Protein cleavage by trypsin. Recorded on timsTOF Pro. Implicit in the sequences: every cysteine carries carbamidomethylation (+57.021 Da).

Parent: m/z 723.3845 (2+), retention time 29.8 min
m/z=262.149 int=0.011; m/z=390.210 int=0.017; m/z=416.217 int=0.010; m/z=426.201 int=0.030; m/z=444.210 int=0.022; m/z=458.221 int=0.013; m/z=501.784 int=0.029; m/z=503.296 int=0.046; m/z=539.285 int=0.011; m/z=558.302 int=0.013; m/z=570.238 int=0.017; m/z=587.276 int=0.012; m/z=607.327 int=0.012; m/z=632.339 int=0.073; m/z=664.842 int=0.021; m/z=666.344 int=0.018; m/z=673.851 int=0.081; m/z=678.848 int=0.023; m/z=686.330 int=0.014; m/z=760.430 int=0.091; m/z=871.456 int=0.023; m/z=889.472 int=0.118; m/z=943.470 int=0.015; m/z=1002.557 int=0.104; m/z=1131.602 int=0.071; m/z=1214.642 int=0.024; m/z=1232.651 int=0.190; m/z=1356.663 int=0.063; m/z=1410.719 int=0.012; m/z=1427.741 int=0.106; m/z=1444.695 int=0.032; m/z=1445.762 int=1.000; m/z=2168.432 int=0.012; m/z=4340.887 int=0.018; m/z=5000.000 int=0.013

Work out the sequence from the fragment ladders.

For precursor m/z 723.3845 and charge 2+: neutral mass 1444.754 Da.

y-ion ladder, read starting at the C-terminus, from H2O plus a proton (19.018):
y2 262.149: +243.131 = maybe D + K, or R + S; order not shown
y3 390.210: +128.061 = Q
y4 503.296: +113.086 = L/I
y5 632.339: +129.043 = E
y6 760.430: +128.091 = K
y7 889.472: +129.042 = E
y8 1002.557: +113.085 = L/I
y9 1131.602: +129.045 = E
y10 1232.651: +101.049 = T
How far from the last y ion to MH+? 213.11 = maybe G + R, or N + V; order not shown

b ladder (N-terminus first), start = proton (1.007):
b(n) 444.210: +443.203 = unidentified residues
b(n) 686.330: +242.120 = maybe E + L/I, or K + N, or N + Q; order not shown
b(n) 943.470: +257.140 = maybe E + K, or R + T; order not shown

Partial sequence: <gap 213.11>TELEKELQ<gap 243.131>. Each L may be isoleucine.

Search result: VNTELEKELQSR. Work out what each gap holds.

VN accounts for the 213.11 gap (calc. 213.111).
SR accounts for the 243.131 gap (calc. 243.133).
The peptide's calculated mass is 1444.752 Da.

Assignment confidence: 99%
Peak identities: y2 +SR 262.149 | y3 +Q 390.210 | y4 +L 503.296 | y5 +E 632.339 | y6 +K 760.430 | y7 +E 889.472 | y8 +L 1002.557 | y8++ 501.784 | y9 +E 1131.602 | y10 +T 1232.651 | y11++ +N 673.851 | b4 444.210 | b6 +LE 686.330 | b8 +KE 943.470 | y7-H2O 871.456 | y10-H2O 1214.642 | y11-H2O++ 664.842 | b4-H2O 426.201 | b5-H2O 539.285 | a4 416.217 | prec 1445.762